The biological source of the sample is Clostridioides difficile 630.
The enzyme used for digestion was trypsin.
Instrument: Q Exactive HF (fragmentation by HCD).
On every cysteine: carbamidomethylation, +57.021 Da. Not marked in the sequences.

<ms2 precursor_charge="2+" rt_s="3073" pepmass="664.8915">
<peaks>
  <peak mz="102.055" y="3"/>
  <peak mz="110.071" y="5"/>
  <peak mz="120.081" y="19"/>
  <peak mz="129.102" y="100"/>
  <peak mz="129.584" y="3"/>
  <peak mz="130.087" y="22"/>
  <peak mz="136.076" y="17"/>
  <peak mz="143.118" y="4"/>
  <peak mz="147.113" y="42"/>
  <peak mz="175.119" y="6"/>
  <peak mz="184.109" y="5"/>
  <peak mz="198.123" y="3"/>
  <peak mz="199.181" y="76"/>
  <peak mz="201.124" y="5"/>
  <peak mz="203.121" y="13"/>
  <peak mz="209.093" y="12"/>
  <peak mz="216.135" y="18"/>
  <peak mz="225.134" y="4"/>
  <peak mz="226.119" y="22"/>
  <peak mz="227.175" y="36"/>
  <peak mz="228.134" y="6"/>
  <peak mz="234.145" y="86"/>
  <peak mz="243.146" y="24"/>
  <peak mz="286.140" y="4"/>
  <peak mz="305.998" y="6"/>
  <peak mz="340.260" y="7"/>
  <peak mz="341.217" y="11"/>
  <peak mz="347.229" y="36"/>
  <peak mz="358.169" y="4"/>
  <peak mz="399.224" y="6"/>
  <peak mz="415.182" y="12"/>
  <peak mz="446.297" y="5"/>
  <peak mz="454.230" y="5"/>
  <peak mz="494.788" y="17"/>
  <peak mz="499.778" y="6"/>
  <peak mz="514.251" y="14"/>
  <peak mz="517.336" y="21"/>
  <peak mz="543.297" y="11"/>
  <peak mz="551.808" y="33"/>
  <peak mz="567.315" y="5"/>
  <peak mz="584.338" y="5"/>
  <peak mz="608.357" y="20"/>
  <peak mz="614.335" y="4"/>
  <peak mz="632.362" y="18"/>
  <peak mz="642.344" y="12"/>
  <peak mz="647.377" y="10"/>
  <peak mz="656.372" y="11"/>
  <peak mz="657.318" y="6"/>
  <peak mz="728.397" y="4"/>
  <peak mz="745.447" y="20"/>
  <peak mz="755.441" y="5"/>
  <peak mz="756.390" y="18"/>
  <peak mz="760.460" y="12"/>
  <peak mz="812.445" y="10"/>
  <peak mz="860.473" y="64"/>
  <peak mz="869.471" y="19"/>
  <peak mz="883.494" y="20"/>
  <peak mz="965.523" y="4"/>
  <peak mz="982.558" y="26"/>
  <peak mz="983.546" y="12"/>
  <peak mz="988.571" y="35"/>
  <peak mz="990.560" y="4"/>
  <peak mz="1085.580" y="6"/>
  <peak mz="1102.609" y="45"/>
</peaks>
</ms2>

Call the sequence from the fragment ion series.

With a charge of 2+, the precursor at m/z 664.8915 amounts to 1327.768 Da as a neutral molecule.

From the C-terminus, the y series, with water plus one proton (19.018) as its origin:
y1 147.113: +128.095 = K
y2 234.145: +87.032 = S
y3 347.229: +113.084 = L/I
y4 446.297: +99.068 = V
y5 517.336: +71.039 = A
y6 632.362: +115.026 = D
y7 745.447: +113.085 = L/I
y8 860.473: +115.026 = D
y9 988.571: +128.098 = K
y10 1102.609: +114.038 = N
Remaining mass between the last y ion and MH+: 226.17 = perhaps L/I + L/I

Beginning at a proton (1.007), read the b ions from the N-terminus:
b2 227.175: +226.168 = perhaps L/I + L/I
b3 341.217: +114.042 = N
b5 584.338: +243.121 = a gap that may be D + K, or R + S (this step gives no order)
b7 812.445: +228.107 = a gap that may be D + L/I, or E + V, or M + P (this step gives no order)
b8 883.494: +71.049 = A
b9 982.558: +99.064 = V
Interval from the last b ion to the full peptide (MH+ less H2O): 328.21 = a stretch that the mass alone does not identify

Sequence with mass gaps: [226.168]NKDLDAVLSK. Mass does not tell L from I, so L stands for either.

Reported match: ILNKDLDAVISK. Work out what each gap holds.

- IL: calculated 226.168, observed 226.168
Calculated mass 1327.771 Da; observed 1327.768 Da.

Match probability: 99%
Fragment assignments:
m/z 129.102: y(1)-H2O+
m/z 130.087: y(1)-NH3+
m/z 147.113: y(1)+
m/z 199.181: a(2)+
m/z 201.124: IS internal
m/z 216.135: y(2)-H2O+
m/z 227.175: b(2)+
m/z 228.134: LN internal
m/z 234.145: y(2)+
m/z 243.146: NK internal
m/z 286.140: DAV internal
m/z 341.217: b(3)+
m/z 347.229: y(3)+
m/z 358.169: NKD internal
m/z 399.224: LDAV internal
m/z 415.182: DLDA internal
m/z 446.297: y(4)+
m/z 494.788: y(9)++
m/z 517.336: y(5)+
m/z 543.297: y(10)-NH3++
m/z 551.808: y(10)++
m/z 567.315: b(5)-NH3+
m/z 584.338: b(5)+
m/z 608.357: y(11)++
m/z 632.362: y(6)+
m/z 656.372: prec-NH3++
m/z 745.447: y(7)+
m/z 812.445: b(7)+
m/z 860.473: y(8)+
m/z 883.494: b(8)+
m/z 965.523: b(9)-NH3+
m/z 982.558: b(9)+
m/z 988.571: y(9)+
m/z 1085.580: y(10)-NH3+
m/z 1102.609: y(10)+